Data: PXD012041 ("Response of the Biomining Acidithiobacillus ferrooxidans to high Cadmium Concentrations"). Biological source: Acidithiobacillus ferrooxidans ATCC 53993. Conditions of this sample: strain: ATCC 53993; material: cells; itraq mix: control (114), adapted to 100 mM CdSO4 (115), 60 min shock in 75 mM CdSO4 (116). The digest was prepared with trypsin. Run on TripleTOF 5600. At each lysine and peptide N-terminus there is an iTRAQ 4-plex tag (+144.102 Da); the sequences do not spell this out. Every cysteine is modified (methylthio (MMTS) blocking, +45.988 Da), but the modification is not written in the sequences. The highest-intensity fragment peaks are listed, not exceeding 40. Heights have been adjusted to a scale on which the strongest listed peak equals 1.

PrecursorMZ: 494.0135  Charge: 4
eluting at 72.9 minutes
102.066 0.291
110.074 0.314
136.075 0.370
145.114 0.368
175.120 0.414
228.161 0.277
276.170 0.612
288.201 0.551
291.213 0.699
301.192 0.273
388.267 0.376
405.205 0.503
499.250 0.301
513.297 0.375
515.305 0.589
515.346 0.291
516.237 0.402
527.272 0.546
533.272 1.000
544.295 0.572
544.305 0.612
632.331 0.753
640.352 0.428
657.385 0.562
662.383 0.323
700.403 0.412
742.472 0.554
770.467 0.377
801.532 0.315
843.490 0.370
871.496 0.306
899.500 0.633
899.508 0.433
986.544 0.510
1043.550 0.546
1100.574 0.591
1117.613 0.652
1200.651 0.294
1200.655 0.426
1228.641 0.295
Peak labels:
- y(4), 533.272
- y(5), 632.331
- y(2), 276.170
- b(9), 1100.574
- b(3), 544.295
- b(4), 657.385
- a(5), 742.472
- b(3)-17, 527.272
- b(8), 1043.550
- b(7), 986.544
- y(3), 405.205
- b(6), 899.508
- b(4)-17, 640.352
- y(1), 175.120
- y(4)-17, 516.237
- b(5), 770.467
- b(10), 1228.641
- a(10), 1200.651
Proposed sequence: QRDILESGGQIVQETR (prob. 99%)
Modified residues: only the fixed ones
Theoretical neutral mass: 1972.0460 Da
Precursor error: -10.7 ppm
Share of listed intensity explained: 51%
Cleavages seen: 13 of 15
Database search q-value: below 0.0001
From protein: Aspartyl/glutamyl-tRNA(Asn/Gln) amidotransferase subunit B (gatB, A0A2W1KDT3)
Protein's organism: Acidithiobacillus ferrooxidans